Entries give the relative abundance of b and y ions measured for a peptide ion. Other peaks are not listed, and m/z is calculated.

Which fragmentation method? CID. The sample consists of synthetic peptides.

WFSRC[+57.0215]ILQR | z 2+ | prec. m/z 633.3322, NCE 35
mz[265.18] = 1 <y4²⁺>
mz[289.15] = 34 <b4²⁺>
mz[303.18] = 11 <y2>
mz[334.15] = 14 <b2>
mz[345.19] = 5 <y5²⁺>
mz[369.16] = 7 <b5²⁺>
mz[416.26] = 13 <y3>
mz[421.19] = 11 <b3>
mz[423.24] = 5 <y6²⁺>
mz[466.76] = 17 <y7²⁺>
mz[529.35] = 22 <y4>
mz[540.29] = 17 <y8²⁺>
mz[546.28] = 17 <b8²⁺>
mz[577.29] = 50 <b4>
mz[689.38] = 70 <y5>
mz[737.32] = 13 <b5>
mz[845.48] = 7 <y6>
mz[850.40] = 33 <b6>
mz[932.51] = 8 <y7>
mz[963.49] = 66 <b7>
mz[1079.58] = 1 <y8>
mz[1091.55] = 100 <b8>

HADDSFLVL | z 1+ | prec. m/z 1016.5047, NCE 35
mz[324.13] = 1 <b3>
mz[344.25] = 1 <y3>
mz[439.16] = 4 <b4>
mz[491.32] = 1 <y4>
mz[526.19] = 2 <b5>
mz[578.35] = 1 <y5>
mz[673.26] = 8 <b6>
mz[693.38] = 1 <y6>
mz[786.34] = 40 <b7>
mz[808.41] = 1 <y7>
mz[879.45] = 1 <y8>
mz[885.41] = 100 <b8>

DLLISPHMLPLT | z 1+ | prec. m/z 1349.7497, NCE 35
mz[443.29] = 1 <y4>
mz[455.29] = 1 <b4>
mz[542.32] = 1 <b5>
mz[574.33] = 1 <y5>
mz[639.37] = 1 <b6>
mz[711.39] = 3 <y6>
mz[776.43] = 10 <b7>
mz[808.44] = 12 <y7>
mz[895.47] = 5 <y8>
mz[907.47] = 43 <b8>
mz[1008.55] = 2 <y9>
mz[1020.55] = 100 <b9>
mz[1117.61] = 3 <b10>
mz[1121.64] = 2 <y10>
mz[1230.69] = 22 <b11>
mz[1234.72] = 7 <y11>

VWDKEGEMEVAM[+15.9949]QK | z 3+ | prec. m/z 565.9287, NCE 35
mz[211.61] = 1 <y3²⁺>
mz[247.13] = 1 <y4²⁺>
mz[275.17] = 2 <y2>
mz[286.15] = 19 <b2>
mz[296.66] = 4 <y5²⁺>
mz[358.17] = 1 <b6²⁺>
mz[361.18] = 1 <y6²⁺>
mz[401.18] = 3 <b3>
mz[422.21] = 12 <y3>
mz[426.70] = 9 <y7²⁺>
mz[488.22] = 8 <b8²⁺>
mz[491.22] = 2 <y8²⁺>
mz[493.24] = 42 <y4>
mz[519.73] = 2 <y9²⁺>
mz[529.28] = 4 <b4>
mz[552.74] = 31 <b9²⁺>
mz[584.25] = 1 <y10²⁺>
mz[592.31] = 30 <y5>
mz[602.27] = 17 <b10²⁺>
mz[637.79] = 6 <b11²⁺>
mz[648.30] = 5 <y11²⁺>
mz[658.32] = 2 <b5>
mz[705.82] = 100 <y12²⁺>
mz[711.31] = 2 <b12²⁺>
mz[715.34] = 2 <b6>
mz[721.35] = 16 <y6>
mz[775.34] = 5 <b13²⁺>
mz[798.86] = 40 <y13²⁺>
mz[844.38] = 10 <b7>
mz[852.40] = 3 <y7>
mz[975.42] = 4 <b8>
mz[981.44] = 1 <y8>
mz[1038.46] = 1 <y9>
mz[1104.47] = 7 <b9>
mz[1167.50] = 1 <y10>
mz[1203.54] = 1 <b10>
mz[1274.57] = 1 <b11>